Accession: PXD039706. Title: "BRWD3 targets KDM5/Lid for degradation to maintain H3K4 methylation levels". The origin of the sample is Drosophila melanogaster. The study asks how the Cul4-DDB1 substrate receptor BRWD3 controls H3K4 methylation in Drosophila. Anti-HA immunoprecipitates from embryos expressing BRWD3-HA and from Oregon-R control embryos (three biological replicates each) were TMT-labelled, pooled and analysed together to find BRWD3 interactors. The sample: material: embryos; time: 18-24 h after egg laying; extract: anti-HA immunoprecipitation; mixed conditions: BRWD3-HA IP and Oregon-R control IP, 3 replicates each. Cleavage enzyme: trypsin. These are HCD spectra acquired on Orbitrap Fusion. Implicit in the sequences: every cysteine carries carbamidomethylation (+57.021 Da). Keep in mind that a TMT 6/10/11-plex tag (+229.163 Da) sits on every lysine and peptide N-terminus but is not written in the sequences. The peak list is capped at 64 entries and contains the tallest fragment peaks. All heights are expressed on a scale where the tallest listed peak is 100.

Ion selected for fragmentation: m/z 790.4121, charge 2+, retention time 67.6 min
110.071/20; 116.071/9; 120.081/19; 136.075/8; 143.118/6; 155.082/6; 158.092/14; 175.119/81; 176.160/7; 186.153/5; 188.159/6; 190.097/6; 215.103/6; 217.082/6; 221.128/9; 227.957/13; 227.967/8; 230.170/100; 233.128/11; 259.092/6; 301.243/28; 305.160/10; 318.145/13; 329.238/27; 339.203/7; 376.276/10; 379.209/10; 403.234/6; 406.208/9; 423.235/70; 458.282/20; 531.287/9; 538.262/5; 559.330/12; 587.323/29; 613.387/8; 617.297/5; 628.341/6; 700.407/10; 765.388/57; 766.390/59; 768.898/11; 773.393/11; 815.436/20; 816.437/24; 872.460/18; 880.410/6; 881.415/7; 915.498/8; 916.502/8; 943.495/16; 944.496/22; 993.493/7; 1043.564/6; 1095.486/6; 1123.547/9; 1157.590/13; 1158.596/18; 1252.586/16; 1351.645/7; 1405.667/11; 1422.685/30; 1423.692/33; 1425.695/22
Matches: {"VEEIDGAVDTFR": "99%"}
Modified residues: only the fixed ones
Molecular formula: C66[13C]4H111N16[15N]O24
Matched intensity: 56%
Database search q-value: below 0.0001
Protein: Karst, isoform E (kst, A8JNJ6)
Organism: Drosophila melanogaster
Neutral mass: 1578.810 Da
Peak labels:
120.081: imm(F)
158.092: y1-NH3+
175.119: y1+
215.103: int VD
217.082: int DT
230.170: tag ion
259.092: int EE
301.243: a1+
305.160: y2-NH3+
329.238: b1+
406.208: y3-NH3+
423.235: y3+
458.282: b2+
538.262: y4+
559.330: a3+
587.323: b3+
700.407: b4+
765.388: y7+
815.436: b5+
872.460: b6+
880.410: y8+
915.498: a7+
916.502: a7+ 13C
943.495: b7+
993.493: y9+
1157.590: b9+